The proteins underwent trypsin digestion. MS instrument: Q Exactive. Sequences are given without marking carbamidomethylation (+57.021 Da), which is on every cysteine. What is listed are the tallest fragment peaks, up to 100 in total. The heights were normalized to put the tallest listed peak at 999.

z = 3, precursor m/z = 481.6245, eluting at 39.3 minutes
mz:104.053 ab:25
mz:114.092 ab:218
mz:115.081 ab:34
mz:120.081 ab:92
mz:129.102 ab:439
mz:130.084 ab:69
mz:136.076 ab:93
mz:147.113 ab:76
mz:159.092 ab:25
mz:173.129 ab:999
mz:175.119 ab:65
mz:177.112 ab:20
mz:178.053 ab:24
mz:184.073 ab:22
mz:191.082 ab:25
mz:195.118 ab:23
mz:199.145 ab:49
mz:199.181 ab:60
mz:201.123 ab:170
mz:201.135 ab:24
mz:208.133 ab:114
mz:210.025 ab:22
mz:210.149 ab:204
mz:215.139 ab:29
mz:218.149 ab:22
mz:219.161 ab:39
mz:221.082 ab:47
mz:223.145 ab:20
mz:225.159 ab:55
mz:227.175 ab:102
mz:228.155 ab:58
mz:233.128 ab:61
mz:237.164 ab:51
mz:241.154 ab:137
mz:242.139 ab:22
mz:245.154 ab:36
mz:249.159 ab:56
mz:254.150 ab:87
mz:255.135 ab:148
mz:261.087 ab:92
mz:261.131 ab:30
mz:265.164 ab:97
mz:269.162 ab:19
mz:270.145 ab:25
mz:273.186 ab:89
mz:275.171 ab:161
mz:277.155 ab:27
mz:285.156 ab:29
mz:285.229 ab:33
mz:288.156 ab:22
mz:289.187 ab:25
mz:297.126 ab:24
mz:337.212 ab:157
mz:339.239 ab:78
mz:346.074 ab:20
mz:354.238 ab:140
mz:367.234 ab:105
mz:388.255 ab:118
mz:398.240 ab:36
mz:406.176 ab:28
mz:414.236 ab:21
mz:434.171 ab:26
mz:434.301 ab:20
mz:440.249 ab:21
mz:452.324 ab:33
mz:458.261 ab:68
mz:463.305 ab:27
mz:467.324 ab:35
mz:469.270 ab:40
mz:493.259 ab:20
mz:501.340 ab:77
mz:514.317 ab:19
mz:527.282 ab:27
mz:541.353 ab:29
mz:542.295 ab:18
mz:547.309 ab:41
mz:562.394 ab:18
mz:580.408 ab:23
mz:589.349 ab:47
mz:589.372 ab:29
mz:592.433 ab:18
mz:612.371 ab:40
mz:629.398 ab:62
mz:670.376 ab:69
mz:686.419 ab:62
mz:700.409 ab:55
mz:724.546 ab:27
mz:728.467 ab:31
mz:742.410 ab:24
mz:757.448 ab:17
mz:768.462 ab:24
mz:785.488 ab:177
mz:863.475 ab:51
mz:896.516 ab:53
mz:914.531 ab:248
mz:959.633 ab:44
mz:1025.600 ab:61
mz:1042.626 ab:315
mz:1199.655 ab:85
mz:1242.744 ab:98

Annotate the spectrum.
y1+ (147.113), y2+ (218.149), y3+ (275.171), y4+ (388.255), y5+ (501.340), y6+ (629.398), y7+ (728.467), y8+ (785.488), y9+ (914.531), y10+ (1042.626), y12+ (1242.744), b2+ (201.123), b3+ (288.156), y1-H2O+ (129.102), y1-NH3+ (130.084), y6-NH3+ (612.371), y8-NH3+ (768.462), y9-H2O+ (896.516), y10-NH3+ (1025.600), b3-H2O+ (270.145), a2+ (173.129), GVQ internal (285.156), GVQL internal (398.240), KEGV internal (414.236), SLKE internal (458.261)

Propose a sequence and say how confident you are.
{"SLSLKEGVQLIGAK": "confident, 99%"}

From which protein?
Tudor domain-containing protein (LOC112291746, A0A7I4AQD9, Physcomitrium patens), residues 296 to 309.

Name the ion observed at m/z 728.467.
Peak m/z 728.467 -> y7+: the last 7 residues (VQLIGAK), charge 1+.

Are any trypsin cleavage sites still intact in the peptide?
1; cleavage was missed after K5.

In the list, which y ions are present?
y1, y2, y3, y4, y5, y6, y7, y8, y9, y10 and y12.